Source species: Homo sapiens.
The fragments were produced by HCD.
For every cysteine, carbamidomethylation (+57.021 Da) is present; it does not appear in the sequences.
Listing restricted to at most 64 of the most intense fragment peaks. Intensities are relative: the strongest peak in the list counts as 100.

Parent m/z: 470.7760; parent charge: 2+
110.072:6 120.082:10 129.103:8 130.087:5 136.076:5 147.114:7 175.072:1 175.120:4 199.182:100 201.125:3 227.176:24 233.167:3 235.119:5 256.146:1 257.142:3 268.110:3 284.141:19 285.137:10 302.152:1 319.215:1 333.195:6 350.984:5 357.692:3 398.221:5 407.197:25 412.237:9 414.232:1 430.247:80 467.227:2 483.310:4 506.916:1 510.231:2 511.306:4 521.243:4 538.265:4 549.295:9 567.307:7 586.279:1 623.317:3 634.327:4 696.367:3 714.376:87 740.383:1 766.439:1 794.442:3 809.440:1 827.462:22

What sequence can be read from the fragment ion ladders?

For precursor m/z 470.7760 and charge 2+: neutral mass 939.537 Da.

Reading from the C-terminal end, the y series starts at water plus a proton (19.018):
y1 147.114: +128.096 = K
y2 333.195: +186.081 = W
y3 430.247: +97.052 = P
y4 567.307: +137.060 = H
y5 714.376: +147.069 = F
y6 827.462: +113.086 = L/I
Between the last y ion and the whole peptide (MH+): 113.08 = L/I

b ions read from the N-terminal end; the starting point is a proton (1.007):
b2 227.176: +226.169 = perhaps L/I + L/I
b4 511.306: +284.130 = a gap that fits F + H (order open)
b6 794.442: +283.136 = a gap that fits P + W (order open)
What remains between the final b ion and the whole peptide (MH+, less water)? 128.09 = K

The match is IIFHPWK (calculated mass 939.533 Da). Telling L from I takes more than these masses.

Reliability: 99%
Marked peaks:
199.182  a2
714.376  y5
430.247  y3
227.176  b2
827.462  y6
284.141  PW internal
285.137  FH internal
120.082  immonium F
412.237  y3-H2O
549.295  y4-H2O
129.103  y1-H2O
567.307  y4
147.114  y1
110.072  immonium H
333.195  y2
130.087  y1-NH3
235.119  HP internal
398.221  IFH internal
483.310  a4
511.306  b4
257.142  FH-CO internal
794.442  b6
357.692  y5^2
256.146  PW-CO internal
414.232  y6^2